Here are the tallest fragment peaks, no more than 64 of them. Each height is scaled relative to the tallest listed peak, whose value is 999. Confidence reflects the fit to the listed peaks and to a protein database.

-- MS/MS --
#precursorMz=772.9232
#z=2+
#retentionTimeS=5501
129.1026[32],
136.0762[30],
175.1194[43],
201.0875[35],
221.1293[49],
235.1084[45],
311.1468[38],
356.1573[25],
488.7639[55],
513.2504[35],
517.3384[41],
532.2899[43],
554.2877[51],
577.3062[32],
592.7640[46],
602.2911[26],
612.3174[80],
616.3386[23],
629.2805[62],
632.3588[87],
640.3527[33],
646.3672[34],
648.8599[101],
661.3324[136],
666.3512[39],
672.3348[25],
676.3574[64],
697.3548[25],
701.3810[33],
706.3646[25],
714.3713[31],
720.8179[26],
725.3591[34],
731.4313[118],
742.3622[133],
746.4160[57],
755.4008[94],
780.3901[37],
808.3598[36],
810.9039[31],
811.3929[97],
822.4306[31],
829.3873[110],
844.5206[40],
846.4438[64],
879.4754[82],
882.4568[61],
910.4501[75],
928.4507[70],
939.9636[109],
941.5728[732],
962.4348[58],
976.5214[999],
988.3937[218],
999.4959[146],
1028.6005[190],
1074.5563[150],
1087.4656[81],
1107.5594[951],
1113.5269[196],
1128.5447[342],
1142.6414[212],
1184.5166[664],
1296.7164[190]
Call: TFGPNSPIVDIEKK (99%)
Calculated mass: 1543.8246 Da; Backbone bonds with an ion: 8 of 13; Protein match: Cleft lip and palate transmembrane protein 1 (Clptm1) protein (BN1205_105140, B6KVA6); Protein's organism: Toxoplasma gondii; Observed mass: 1543.832 Da
Ions assigned: y4 at 517.34 | y5 at 632.36 | y6 at 731.43 | y7 at 844.52 | y8 at 941.57 | y9 at 1028.60 | y10 at 1142.64 | y12 at 1296.72 | y12^2 at 648.86 | y1-H2O at 129.10 | y12-NH3^2 at 640.35 | a2 at 221.13 | int. GPNS at 356.16

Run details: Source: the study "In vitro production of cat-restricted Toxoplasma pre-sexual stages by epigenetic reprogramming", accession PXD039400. The study covers Homo sapiens and Toxoplasma gondii RH. Sample details: strain: RH AP2XII-1 mAID / AP2XI-2 mAID; material: infected human foreskin fibroblast cells; genotype: AP2XII-1 and AP2XI-2 conditional double knockdown (auxin-inducible degron); treatment: indole-3-acetic acid (AP2 depletion); time: 48 h; medium: DMEM with 10% fetal bovine serum. The proteins were cleaved with trypsin. Recorded on Q Exactive HF.